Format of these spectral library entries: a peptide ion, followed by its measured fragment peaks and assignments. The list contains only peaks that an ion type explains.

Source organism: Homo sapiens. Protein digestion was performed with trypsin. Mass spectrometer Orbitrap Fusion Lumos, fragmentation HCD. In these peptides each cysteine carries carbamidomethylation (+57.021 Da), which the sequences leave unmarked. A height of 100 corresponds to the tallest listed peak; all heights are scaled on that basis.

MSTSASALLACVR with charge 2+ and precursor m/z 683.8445
[104.05, 69.9] = M immonium
[159.08, 8.4] = internal-SA
[161.09, 10.3] = internal-ST-CO
[171.08, 27.3] = internal-ST-H2O
[175.12, 38.7] = y1
[189.09, 16.9] = internal-ST
[191.08, 35.7] = a2
[201.07, 21.1] = b2-H2O
[219.08, 30.4] = b2
[274.19, 9.3] = y2
[302.12, 34.9] = b3-H2O
[389.15, 12.3] = b4-H2O
[434.22, 21.2] = y3
[460.19, 9.5] = b5-H2O
[505.26, 61.3] = y4
[618.34, 61.7] = y5
[731.42, 64.6] = y6
[802.46, 54.1] = y7
[889.49, 100.0] = y8
[960.53, 41.0] = y9
[1047.57, 32.6] = y10
[1148.62, 17.3] = y11
ID confidence: very high